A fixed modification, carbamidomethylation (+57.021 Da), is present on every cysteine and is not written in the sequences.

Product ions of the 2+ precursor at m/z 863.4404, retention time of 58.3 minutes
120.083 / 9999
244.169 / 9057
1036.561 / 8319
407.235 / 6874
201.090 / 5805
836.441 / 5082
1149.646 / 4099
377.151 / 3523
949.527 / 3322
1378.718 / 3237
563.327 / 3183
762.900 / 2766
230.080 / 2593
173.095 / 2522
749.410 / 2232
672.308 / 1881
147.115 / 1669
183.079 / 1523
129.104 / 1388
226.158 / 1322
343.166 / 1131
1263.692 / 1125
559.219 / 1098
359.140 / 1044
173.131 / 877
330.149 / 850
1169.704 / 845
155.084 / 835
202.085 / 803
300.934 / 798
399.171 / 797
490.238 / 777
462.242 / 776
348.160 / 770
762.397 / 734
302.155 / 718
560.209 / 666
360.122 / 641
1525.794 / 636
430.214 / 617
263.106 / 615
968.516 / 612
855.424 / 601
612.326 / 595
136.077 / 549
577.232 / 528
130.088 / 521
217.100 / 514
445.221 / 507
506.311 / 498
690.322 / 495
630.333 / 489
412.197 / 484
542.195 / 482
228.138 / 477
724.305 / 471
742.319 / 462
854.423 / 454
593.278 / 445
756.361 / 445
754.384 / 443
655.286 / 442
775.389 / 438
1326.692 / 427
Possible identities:
- EAFN(deam)NLSLSWGVYPK 0.95
Mass error: +14.6 ppm
Matched intensity: 82%
Protein match: Pyruvate kinase (pyk, A0A1D2LXA8)
Protein's organism: Brochothrix thermosphacta
Residues whose order the peaks leave open: E1-A2, G11-V12
Assigned peaks:
  120.083 imm F
  129.104 y1-H2O
  130.088 y1-NH3
  136.077 imm Y
  147.115 y1
  173.095 a2
  183.079 b2-H2O
  201.090 b2
  202.085 int. N(deam)N-CO
  226.158 y2-H2O
  228.138 int. NL
  230.080 int. N(deam)N
  244.169 y2
  263.106 int. FN(deam)
  330.149 b3-H2O
  343.166 int. N(deam)NL
  348.160 b3
  377.151 int. FN(deam)N
  407.235 y3
  430.214 int. SWGV
  490.238 int. FN(deam)NL
  559.219 b5-H2O
  560.209 b5-NH3
  563.327 y5
  577.232 b5
  672.308 b6-H2O
  690.322 b6
  749.410 y6
  836.441 y7
  949.527 y8
  1036.561 y9
  1149.646 y10
  1263.692 y11
  1378.718 y12
  1525.794 y13

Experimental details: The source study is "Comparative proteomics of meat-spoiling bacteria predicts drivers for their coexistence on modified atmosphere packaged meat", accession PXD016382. Sample details: material: bacterial cells; medium: meat simulation medium; time: exponential growth phase. The protease here was trypsin. Spectra were recorded on Q Exactive HF-X using HCD fragmentation.